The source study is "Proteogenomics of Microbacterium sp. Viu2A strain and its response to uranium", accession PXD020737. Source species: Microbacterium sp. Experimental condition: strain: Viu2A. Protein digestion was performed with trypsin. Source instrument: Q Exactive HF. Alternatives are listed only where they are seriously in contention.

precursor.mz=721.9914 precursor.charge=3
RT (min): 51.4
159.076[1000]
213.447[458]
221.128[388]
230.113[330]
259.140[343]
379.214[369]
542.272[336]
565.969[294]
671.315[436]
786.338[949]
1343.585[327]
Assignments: b2 (159.076), y6 (786.338), y5 (671.315), y4 (542.272), internal TQ (230.113), y11 (1343.585)
What it could be:
1) TGTQGQTFADENKDEYGFR [highly likely]
Molecular formula: C92H134N26O35
Error: +0.9 ppm
Share of listed intensity explained: 65%
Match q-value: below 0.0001
Precursor neutral mass: 2162.952 Da
Order taken from the database: T1-G2, T3-F8, A9-K13, Y16-R19